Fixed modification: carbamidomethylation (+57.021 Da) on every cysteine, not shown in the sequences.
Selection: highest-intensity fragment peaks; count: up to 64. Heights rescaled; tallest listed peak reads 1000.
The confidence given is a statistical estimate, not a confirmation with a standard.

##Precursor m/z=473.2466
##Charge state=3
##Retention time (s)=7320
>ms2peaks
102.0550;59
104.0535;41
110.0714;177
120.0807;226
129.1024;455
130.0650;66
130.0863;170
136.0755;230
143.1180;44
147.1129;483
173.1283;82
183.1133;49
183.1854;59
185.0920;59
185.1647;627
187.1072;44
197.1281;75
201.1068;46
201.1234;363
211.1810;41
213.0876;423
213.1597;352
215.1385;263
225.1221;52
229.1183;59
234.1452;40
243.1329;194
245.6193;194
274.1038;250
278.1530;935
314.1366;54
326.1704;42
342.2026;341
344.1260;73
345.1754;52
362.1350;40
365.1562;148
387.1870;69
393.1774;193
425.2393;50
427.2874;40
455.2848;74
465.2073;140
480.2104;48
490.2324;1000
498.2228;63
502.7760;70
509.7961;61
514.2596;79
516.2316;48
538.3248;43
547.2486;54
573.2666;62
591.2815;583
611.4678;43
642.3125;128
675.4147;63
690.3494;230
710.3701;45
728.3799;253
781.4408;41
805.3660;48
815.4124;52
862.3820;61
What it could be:
  VIELTGDVTPDMK | very strong
Modified residues: none | Calculated monoisotopic mass: 1416.7170 Da | Explained intensity: 78% | Taxon: Homo sapiens | Measured neutral mass: 1416.718 Da
Assignments: 147.1129 = y1; 278.1530 = y2; 393.1774 = y3; 490.2324 = y4; 245.6193 = y4²⁺; 591.2815 = y5; 690.3494 = y6; 805.3660 = y7; 213.1597 = b2; 342.2026 = b3; 455.2848 = b4; 728.3799 = b7; 129.1024 = y1-H2O; 130.0863 = y1-NH3; 573.2666 = y5-H2O; 538.3248 = b5-H2O; 710.3701 = b7-H2O; 185.1647 = a2; 427.2874 = a4; 173.1283 = int. VT-CO; 183.1133 = int. VT-H2O; 185.0920 = int. PD-CO; 197.1281 = int. LT-H2O; 201.1234 = int. VT; 213.0876 = int. PD; 215.1385 = int. LT; 225.1221 = int. IE-H2O; 243.1329 = int. IE; 274.1038 = int. TGD; 314.1366 = int. TPD; 344.1260 = int. PDM; 387.1870 = int. LTGD; 102.0550 = imm E; 104.0535 = imm M

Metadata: Species of origin: Homo sapiens. The sample: material: colorectal tissue, microdissected cells (FFPE); clinical group: adenoma. Cleavage enzyme: trypsin. How were the ions fragmented? By HCD.